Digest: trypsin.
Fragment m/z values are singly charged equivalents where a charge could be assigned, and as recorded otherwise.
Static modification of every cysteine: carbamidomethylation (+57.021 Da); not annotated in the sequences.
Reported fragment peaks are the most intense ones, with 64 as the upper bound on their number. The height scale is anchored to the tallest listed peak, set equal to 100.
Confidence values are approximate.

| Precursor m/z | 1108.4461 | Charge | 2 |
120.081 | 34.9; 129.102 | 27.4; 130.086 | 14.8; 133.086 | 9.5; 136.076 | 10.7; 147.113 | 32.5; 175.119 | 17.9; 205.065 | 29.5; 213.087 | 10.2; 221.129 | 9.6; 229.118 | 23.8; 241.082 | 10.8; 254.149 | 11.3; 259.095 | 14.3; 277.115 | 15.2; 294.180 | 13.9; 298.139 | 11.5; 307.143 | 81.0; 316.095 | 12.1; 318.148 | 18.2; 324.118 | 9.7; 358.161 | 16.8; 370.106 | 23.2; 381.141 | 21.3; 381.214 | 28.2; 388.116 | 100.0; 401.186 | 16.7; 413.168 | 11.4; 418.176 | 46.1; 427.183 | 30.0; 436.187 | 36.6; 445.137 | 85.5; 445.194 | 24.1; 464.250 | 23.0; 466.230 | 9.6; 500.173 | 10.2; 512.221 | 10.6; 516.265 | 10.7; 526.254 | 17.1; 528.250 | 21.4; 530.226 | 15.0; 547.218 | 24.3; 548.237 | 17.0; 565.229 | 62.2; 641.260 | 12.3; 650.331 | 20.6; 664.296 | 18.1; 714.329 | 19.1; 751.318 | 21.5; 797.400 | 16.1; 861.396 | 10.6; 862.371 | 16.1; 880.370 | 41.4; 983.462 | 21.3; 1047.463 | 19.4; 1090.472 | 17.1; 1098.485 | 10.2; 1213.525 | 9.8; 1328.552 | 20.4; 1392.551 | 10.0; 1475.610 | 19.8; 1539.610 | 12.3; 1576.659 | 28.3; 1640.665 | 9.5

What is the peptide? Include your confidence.
EEM[+15.9949]GLTFDDDGEFWM[+15.9949]SFK
P(correct): 99%

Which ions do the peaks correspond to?
Imm-F (120.081), y1-H2O (129.102), y1-NH3 (130.086), y1 (147.113), b2-H2O (241.082), b2 (259.095), y2 (294.180), int M[+15.9949]GL (318.148), y3 (381.214), b3-H2O (388.116), b4-H2O (445.137), y4-CH4SO (464.250), y4 (528.250), y5-CH4SO (650.331), y5 (714.329), y6-CH4SO (797.400), y6 (861.396), y8-CH4SO (983.462), y8 (1047.463), y9-CH4SO (1098.485), y10-CH4SO (1213.525), y11-CH4SO (1328.552), y11 (1392.551), y12-CH4SO (1475.610), y12 (1539.610), y13-CH4SO (1576.659), y13 (1640.665)

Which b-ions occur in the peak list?
b2.

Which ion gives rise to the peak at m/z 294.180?
m/z 294.180 corresponds to y2, i.e. the last 2 residues (FK), charge 1+.

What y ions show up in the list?
y1, y2, y3, y4, y5, y6, y8, y11, y12 and y13.

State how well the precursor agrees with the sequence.
That is an error of +0.7 ppm, since the calculated m/z is 1108.4454.